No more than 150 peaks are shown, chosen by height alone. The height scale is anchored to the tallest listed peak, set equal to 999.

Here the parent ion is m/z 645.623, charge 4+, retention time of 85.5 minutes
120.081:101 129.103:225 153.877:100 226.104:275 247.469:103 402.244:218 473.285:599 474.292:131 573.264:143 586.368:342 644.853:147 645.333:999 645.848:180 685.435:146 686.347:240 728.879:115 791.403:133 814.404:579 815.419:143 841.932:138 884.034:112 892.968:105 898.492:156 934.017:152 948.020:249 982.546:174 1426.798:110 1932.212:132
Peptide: SRDDVLQPALEVKSSGIVVLAVGAR - good, 90%
Modifications: none
Chemical formula: C112H195N33O36
Intensity explained: 47%
Measured neutral mass: 2578.463 Da
Assignments:
mz,ion
473.285,y5
814.404,b7
586.368,y6
948.020,b18(2+)
686.347,b6
402.244,y4
898.492,b17(2+)
685.435,y7
573.264,b5
841.932,b16(2+)
474.292,y5 M+1

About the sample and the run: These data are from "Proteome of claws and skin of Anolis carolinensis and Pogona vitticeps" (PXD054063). Species in the dataset: Anolis carolinensis and Pogona vitticeps. Experimental condition: material: back skin. Proteolysis was carried out with trypsin. The measurements used Orbitrap Exploris 480 as the mass spectrometer and HCD for fragmentation.